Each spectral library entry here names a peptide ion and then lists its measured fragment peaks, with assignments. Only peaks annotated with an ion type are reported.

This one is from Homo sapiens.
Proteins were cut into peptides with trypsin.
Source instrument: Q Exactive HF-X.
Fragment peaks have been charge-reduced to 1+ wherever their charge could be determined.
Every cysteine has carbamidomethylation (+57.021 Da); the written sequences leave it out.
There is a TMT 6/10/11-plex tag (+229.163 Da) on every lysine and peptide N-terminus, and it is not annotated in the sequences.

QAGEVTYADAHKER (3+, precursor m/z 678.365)
110.072;0.07 <H immonium>
112.087;0.03 <R-NH3 immonium>
136.076;0.15 <Y immonium>
175.120;0.20 <y1>
187.072;0.02 <GE internal>
209.104;0.02 <AH internal>
230.171;0.36 <intact tag>
258.109;0.04 <AGE internal>
304.163;0.02 <y2>
330.235;0.08 <a1>
358.230;0.20 <b1>
391.231;0.02 <y4-NH3++>
401.272;0.02 <a2>
429.267;0.07 <b2>
486.289;0.04 <b3>
587.338;0.04 <a4>
615.332;0.22 <b4>
644.395;0.03 <y3-NH3>
661.422;0.03 <y3>
672.364;0.02 <precursor-H2O+++>
714.400;0.18 <b5>
781.454;0.02 <y4-NH3>
797.438;0.07 <b6-H2O>
798.482;0.06 <y4>
815.449;0.13 <b6>
852.490;0.05 <y5-NH3>
869.518;0.74 <y5>
960.500;0.02 <b7-H2O>
978.512;0.03 <b7>
984.546;0.06 <y6>
1049.552;0.02 <b8>
1055.583;0.06 <y7>
1164.578;0.16 <b9>
1218.648;0.07 <y8>
1235.612;0.03 <b10>
1319.694;0.11 <y9>
1418.765;0.06 <y10>
1604.831;0.07 <y12>
1675.866;0.14 <y13>
1729.933;0.02 <b12>
2033.089;1.00 <precursor>
P(correct): 0.99